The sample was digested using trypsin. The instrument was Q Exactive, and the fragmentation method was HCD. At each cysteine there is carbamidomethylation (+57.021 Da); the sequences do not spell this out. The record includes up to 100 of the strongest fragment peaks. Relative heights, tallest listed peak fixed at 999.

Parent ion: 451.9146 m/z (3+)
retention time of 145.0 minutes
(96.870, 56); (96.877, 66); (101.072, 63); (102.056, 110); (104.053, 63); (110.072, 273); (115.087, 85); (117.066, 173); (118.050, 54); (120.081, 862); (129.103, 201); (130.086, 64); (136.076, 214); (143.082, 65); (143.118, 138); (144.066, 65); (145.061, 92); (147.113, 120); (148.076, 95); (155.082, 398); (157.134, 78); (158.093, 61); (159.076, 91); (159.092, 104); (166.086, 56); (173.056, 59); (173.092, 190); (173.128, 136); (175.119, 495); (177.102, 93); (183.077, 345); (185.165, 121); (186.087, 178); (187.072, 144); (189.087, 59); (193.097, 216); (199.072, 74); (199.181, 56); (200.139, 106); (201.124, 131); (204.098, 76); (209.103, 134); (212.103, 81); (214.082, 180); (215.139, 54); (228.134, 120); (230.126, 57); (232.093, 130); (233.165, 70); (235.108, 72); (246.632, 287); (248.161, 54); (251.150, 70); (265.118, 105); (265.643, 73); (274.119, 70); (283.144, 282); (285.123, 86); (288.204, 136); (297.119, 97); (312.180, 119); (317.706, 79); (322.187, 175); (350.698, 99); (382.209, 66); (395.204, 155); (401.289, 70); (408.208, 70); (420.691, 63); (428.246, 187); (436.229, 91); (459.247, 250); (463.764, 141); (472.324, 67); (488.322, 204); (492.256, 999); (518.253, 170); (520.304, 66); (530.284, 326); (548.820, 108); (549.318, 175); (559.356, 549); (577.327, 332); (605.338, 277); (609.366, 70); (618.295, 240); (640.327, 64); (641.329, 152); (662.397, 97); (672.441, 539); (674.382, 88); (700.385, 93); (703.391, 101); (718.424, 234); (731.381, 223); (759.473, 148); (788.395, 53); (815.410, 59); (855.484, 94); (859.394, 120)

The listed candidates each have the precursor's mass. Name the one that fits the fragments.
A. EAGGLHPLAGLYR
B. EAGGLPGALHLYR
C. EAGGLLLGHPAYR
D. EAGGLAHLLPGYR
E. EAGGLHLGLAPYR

Answer D: EAGGLAHLLPGYR.

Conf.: 99%
Annotation:
* 102.056 = a1
* 110.072 = Imm-H
* 136.076 = Imm-Y
* 158.093 = y1-NH3
* 173.092 = a2
* 175.119 = y1
* 183.077 = b2-H2O
* 186.087 = internal-AGG
* 228.134 = internal-GGL
* 246.632 = y4 2+
* 297.119 = b4-H2O
* 322.187 = internal-LAH
* 395.204 = y3
* 428.246 = y7 2+
* 463.764 = y8 2+
* 492.256 = y4
* 520.304 = y9 2+
* 548.820 = y10 2+
* 577.327 = y11 2+
* 605.338 = y5
* 618.295 = b7-H2O
* 718.424 = y6
* 731.381 = b8-H2O
* 855.484 = y7